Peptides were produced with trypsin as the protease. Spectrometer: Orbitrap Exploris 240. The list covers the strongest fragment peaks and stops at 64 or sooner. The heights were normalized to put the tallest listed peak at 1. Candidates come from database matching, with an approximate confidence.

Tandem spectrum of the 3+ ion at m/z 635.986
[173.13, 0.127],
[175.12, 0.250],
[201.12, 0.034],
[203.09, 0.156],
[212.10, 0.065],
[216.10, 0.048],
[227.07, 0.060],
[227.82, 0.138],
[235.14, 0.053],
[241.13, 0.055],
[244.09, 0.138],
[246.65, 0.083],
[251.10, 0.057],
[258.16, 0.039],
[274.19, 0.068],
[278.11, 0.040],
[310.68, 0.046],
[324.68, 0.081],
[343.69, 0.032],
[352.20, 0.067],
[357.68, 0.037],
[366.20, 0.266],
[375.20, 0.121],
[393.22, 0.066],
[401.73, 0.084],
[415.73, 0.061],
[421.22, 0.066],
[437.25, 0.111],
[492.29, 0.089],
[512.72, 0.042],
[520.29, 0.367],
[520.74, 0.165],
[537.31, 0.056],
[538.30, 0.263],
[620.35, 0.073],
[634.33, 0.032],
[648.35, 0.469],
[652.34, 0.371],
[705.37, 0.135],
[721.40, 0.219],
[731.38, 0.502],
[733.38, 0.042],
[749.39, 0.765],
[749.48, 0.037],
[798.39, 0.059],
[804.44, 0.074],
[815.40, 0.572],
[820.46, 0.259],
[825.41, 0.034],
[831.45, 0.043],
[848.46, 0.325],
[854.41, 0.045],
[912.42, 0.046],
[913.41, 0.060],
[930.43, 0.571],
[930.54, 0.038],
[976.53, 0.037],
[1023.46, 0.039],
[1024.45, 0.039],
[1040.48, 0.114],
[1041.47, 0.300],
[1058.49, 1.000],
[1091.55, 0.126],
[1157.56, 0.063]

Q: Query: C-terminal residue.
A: R (arginine).

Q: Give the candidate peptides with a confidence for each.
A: TRYVQTVQDYNTYVR, 0.99

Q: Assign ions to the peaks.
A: 173.13 = TV-CO internal, 175.12 = y1, 201.12 = TV internal, 216.10 = NT internal, 241.13 = b2-NH3, 244.09 = QD internal, 258.16 = b2, 274.19 = y2, 278.11 = YN internal, 324.68 = b5++, 366.20 = b6-H2O++, 375.20 = b6++, 393.22 = a3, 415.73 = b7-H2O++, 421.22 = b3, 437.25 = y3, 492.29 = a4, 520.29 = b4, 520.74 = y8-H2O++, 538.30 = y4, 620.35 = a5, 634.33 = y5-H2O, 648.35 = b5, 652.34 = y5, 721.40 = a6, 731.38 = b6-H2O, 749.39 = b6, 815.40 = y6, 820.46 = a7, 848.46 = b7, 912.42 = y7-H2O, 913.41 = y7-NH3, 930.43 = y7, 976.53 = b8, 1040.48 = y8-H2O, 1041.47 = y8-NH3, 1058.49 = y8, 1091.55 = b9, 1157.56 = y9

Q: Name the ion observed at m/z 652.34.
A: The identity of the m/z 652.34 peak is y5: the last 5 residues (NTYVR), charge 1+.